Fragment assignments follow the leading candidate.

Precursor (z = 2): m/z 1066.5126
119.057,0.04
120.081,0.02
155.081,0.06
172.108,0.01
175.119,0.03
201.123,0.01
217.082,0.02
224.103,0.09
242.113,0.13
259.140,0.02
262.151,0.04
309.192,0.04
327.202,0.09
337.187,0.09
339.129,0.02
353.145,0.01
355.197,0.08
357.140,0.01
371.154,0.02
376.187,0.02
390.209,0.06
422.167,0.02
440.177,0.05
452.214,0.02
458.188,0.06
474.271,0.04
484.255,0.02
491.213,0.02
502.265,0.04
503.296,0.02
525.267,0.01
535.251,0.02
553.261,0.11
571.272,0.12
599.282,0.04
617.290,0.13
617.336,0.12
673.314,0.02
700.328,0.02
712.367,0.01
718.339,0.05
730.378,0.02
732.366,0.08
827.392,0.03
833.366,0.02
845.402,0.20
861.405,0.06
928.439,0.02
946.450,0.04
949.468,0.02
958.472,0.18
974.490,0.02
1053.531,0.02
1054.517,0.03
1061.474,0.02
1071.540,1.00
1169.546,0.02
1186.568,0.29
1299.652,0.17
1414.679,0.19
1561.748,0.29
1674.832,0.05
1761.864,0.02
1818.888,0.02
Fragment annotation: 175.119 [y1 +R]; 262.151 [y2 +S]; 390.209 [y3 +Q]; 503.296 [y4 +I]; 617.336 [y5 +N]; 732.366 [y6 +D]; 861.405 [y7 +E]; 974.490 [y8 +L]; 1071.540 [y9 +P]; 1186.568 [y10 +D]; 1299.652 [y11 +L]; 1414.679 [y12 +D]; 1561.748 [y13 +F]; 1674.832 [y14 +I]; 1761.864 [y15 +S]; 1818.888 [y16 +G]; 958.472 [y17^2+ +P]; 217.082 [b2 +TD]; 371.154 [b4 +PG]; 458.188 [b5 +S]; 571.272 [b6 +I]; 718.339 [b7 +F]; 833.366 [b8 +D]; 946.450 [b9 +L]; 1061.474 [b10 +D]; 1053.531 [y9-H2O]; 1054.517 [y9-NH3]; 1169.546 [y10-NH3]; 949.468 [y17-H2O^2+]; 353.145 [b4-H2O]; 440.177 [b5-H2O]; 553.261 [b6-H2O]; 700.328 [b7-H2O]; 928.439 [b9-H2O]; 155.081 [internal PG]; 201.123 [internal SI]; 224.103 [internal PGS-H2O]; 242.113 [internal PGS]; 355.197 [internal PGSI]; 357.140 [internal DPGS]; 376.187 [internal IFD]; 491.213 [internal FDLD]; 502.265 [internal PGSIF]; 617.290 [internal PGSIFD]; 120.081 [Imm-F]
Ranking:
* TDPGSIFDLDPLEDNIQSR (99%)
Modifications: none
Calculated monoisotopic mass: 2131.0069 Da
Neutral mass: 2131.011 Da
Order not shown by the fragments: T1-D2

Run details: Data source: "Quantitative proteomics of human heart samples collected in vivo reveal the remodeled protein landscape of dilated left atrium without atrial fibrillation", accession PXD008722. The origin of the sample is Homo sapiens. The sample: material: right atrium biopsy; clinical group: mitral valve regurgitation; fraction: 5. The digestion used trypsin. MS/MS on Q Exactive, fragmentation by HCD.